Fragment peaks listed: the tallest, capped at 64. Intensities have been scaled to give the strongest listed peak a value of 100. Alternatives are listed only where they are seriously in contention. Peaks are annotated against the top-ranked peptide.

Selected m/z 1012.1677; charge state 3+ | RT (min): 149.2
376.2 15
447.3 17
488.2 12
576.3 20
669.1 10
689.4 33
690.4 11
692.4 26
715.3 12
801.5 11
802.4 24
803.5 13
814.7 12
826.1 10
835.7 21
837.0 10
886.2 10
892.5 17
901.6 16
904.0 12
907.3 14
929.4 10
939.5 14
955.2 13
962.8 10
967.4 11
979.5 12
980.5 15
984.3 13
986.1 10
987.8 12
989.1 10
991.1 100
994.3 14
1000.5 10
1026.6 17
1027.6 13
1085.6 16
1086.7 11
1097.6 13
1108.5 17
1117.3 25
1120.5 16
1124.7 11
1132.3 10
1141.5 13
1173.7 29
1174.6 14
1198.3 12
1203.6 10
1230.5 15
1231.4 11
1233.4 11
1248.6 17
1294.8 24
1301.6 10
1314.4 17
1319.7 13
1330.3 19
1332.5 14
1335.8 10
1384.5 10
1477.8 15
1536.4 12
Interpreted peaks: 376.2 -> y1 +K(tmt), 447.3 -> y2 +A, 576.3 -> y3 +E, 689.4 -> y4 +I, 802.4 -> y5 +L, 939.5 -> y6 +H, 1026.6 -> y7 +S, 1097.6 -> y8 +A, 901.6 -> y14^2, 801.5 -> b7, 1173.7 -> b21^2, 1230.5 -> b22^2 +I, 1294.8 -> b23^2 +E, 1330.3 -> b24^2 +A, 904.0 -> b16-H2O^2, 1117.3 -> b20^2 or y18^2, 690.4 -> y4+i, 803.5 -> y5+i, 1027.6 -> y7+i
Call: LSDVDRDGM(ox)LDDEEFALASHLIEAK(tmt)
Conf.: 0.99
Monoisotopic mass: 3033.4804 Da | Mass error: +0.3 ppm | Source protein: EH domain-containing protein 2 (EHD2, Q9NZN4) | Residues: 492-516

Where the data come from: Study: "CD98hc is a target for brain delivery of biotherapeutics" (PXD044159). Sample species: Homo sapiens. Proteins were digested with trypsin. Instrument used: Orbitrap Fusion. Fragmentation used: CID. MS2 resolution: low (0.5 m/z tolerance).